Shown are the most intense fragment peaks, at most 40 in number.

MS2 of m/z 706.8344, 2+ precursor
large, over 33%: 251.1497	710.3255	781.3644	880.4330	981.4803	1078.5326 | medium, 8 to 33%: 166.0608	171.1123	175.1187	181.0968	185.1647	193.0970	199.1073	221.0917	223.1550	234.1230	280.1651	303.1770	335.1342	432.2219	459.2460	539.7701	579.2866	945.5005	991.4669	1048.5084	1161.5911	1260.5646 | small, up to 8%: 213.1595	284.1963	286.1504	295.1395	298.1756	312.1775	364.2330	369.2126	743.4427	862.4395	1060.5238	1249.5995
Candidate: YGNPTVAMFEQR
Certainty: firm
Could also be: none in contention
Bonds covered: 11 of 11 | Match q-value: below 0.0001 | Organism: Ruegeria pomeroyi
Assignments:
- y6, 781.3644
- y9, 1078.5326
- y7, 880.4330
- y5, 710.3255
- y8, 981.4803
- y2, 303.1770
- y1, 175.1187
- b3, 335.1342
- b2, 221.0917
- y4, 579.2866
- y9 2+, 539.7701
- internal PT, 199.1073
- internal PT-H2O, 181.0968
- internal VA, 171.1123
- internal PTV-H2O, 280.1651
- y3, 432.2219
- a2, 193.0970
- internal PTV, 298.1756
- y11, 1249.5995
- internal PTVA, 369.2126
- y9-H2O, 1060.5238
- y2-NH3, 286.1504

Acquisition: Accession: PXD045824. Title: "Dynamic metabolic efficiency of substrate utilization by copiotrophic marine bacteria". Species listed for the study: Alteromonas macleodii and Ruegeria pomeroyi DSS-3. The proteins were cleaved with trypsin. Spectrometer: Orbitrap Fusion.